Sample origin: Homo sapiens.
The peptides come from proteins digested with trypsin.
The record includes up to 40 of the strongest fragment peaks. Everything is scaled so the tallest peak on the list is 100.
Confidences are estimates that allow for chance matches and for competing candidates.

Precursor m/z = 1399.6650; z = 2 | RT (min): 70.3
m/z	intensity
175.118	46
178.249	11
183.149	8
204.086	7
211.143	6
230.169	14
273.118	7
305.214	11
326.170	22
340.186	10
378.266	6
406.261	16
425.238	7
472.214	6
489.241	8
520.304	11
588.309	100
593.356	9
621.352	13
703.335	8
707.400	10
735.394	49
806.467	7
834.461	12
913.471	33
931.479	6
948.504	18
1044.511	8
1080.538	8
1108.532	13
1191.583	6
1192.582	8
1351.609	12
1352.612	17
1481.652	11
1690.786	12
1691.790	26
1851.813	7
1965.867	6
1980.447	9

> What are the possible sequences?
1. (+304.21)-TNTNVNC(+57.02)PIEC(+57.02)FMPLDVQADR: 99%

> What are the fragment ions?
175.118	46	y1
178.249	11	?
183.149	8	int PI-CO
204.086	7	?
211.143	6	int PI
230.169	14	?
273.118	7	y2-NH3
305.214	11	tag ion
326.170	22	int PLD
340.186	10	int PIE
378.266	6	a1
406.261	16	b1
425.238	7	int PLDV
472.214	6	y4-NH3
489.241	8	y4
520.304	11	b2
588.309	100	y5
593.356	9	a3
621.352	13	b3
703.335	8	y6
707.400	10	a4
735.394	49	b4
806.467	7	a5
834.461	12	b5
913.471	33	y8
931.479	6	b6-NH3
948.504	18	b6
1044.511	8	y9
1080.538	8	a7
1108.532	13	b7
1191.583	6	y10
1192.582	8	y10 M+1
1351.609	12	y11
1352.612	17	y11 M+1
1481.652	11	?
1690.786	12	y14
1691.790	26	?
1851.813	7	?
1965.867	6	b14-NH3
1980.447	9	?

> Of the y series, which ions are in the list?
y1, y4, y5, y6, y8, y9, y10, y11 and y14.

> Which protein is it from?
Fibronectin (FN1, P02751), residues 2452 to 2472.

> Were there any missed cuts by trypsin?
Missed cleavages: none.

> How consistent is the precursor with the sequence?
m/z (calc) = 1399.6652; error = -0.1 ppm.